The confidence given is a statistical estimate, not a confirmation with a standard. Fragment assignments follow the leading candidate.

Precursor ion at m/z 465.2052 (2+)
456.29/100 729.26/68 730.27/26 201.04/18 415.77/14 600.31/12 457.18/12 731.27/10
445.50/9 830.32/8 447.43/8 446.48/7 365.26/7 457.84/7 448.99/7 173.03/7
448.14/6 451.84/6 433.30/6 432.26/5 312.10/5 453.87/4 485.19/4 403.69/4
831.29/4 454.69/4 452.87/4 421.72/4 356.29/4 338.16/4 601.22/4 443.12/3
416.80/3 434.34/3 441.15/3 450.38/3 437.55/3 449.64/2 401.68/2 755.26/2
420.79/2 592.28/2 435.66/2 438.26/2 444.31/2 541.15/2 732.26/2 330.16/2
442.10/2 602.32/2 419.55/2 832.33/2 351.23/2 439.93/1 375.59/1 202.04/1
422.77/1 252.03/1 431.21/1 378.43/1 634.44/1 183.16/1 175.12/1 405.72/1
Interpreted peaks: 175.12 is y(1) +R, 338.16 is y(2) +Y, 485.19 is y(3) +M[Oxidation], 600.31 is y(4) +D, 729.26 is y(5) +E, 365.26 is y(5)^2, 830.32 is y(6) +T, 415.77 is y(6)^2, 201.04 is b(2) +VT, 592.28 is b(5) +EDM[Oxidation], 755.26 is b(6) +Y, 312.10 is b(3)-18, 173.03 is a(2), 456.29 is precursor-18^2, 601.22 is y(4) iso1, 730.27 is y(5) iso1, 831.29 is y(6) iso1
Call: VTEDM[Oxidation]YR
Estimated probability: 99%
Elemental formula: C38H60N10O15S
Calculated monoisotopic mass: 928.3960 Da
Explained intensity: 64%
Neutral mass: 928.396 Da

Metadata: Species listed for the study: Streptococcus agalactiae FSL S3-026 and Streptococcus dysgalactiae subsp. equisimilis SK1249. The study examines how the multidomain architecture of the Streptococcus dysgalactiae phage endolysin PlySK1249 (amidase, LysM binding and CHAP endopeptidase domains) contributes to lysis and how host cell wall proteases cleave it. LC-MS/MS was used for three purposes: peptidoglycan digests from the full enzyme and truncated constructs, gel bands of proteolysed endolysin, and size-exclusion fractions of a cell wall protein extract, to identify the proteases. Cleavage enzyme: trypsin. Fragments were measured at unit resolution, so match them within 0.5 m/z.